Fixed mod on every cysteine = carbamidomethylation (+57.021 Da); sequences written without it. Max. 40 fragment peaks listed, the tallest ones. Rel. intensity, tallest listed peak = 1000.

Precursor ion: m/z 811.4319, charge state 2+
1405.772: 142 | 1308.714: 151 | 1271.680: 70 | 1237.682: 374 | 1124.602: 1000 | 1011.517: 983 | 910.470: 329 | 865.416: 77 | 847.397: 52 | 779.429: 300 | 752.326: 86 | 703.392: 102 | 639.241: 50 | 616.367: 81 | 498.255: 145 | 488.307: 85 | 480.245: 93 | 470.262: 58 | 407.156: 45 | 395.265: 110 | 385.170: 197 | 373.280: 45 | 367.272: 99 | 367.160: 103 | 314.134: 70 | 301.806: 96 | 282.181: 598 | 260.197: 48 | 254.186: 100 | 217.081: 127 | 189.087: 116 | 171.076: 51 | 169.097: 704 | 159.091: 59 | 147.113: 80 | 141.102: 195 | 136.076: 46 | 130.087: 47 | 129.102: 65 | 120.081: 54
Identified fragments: y1 = 147.113; y2 = 260.197; y3 = 373.280; y4 = 488.307; y5 = 616.367; y6 = 779.429; y7 = 910.470; y8 = 1011.517; y9 = 1124.602; y10 = 1237.682; y11 = 1308.714; y12 = 1405.772; y12++ = 703.392; b2 = 217.081; b3 = 314.134; b4 = 385.170; b5 = 498.255; y1-H2O = 129.102; y1-NH3 = 130.087; b4-H2O = 367.160; b5-H2O = 480.245; a2 = 189.087; a5 = 470.262; internal PA-CO = 141.102; internal PA = 169.097; internal PAI = 282.181; internal PAII = 395.265; internal YQD = 407.156; immonium Y = 136.076
Likeliest peptide: SEPAIITMYQDLLK
Conf.: 99%
Calculated mass: 1620.8433 Da
Precursor mass error: +3.7 ppm
Share of listed intensity explained: 89%
Bonds covered: 12 of 13
Source protein: Uncharacterized protein (SMACR_06580, A0A8S8ZPQ5)
Taxon: Sordaria macrospora
Order not fixed by the main ion series: S1-E2

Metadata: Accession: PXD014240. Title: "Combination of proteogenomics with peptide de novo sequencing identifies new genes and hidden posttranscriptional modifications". Origin (species): Sordaria macrospora. Sample details: strain: R19027 (wild type); genotype: wild type; genome: PRJNA391581; material: mycelium; time: 7 days; medium: BMM liquid medium; method: trypsin digestion, pH 8. The enzyme used for digestion was trypsin.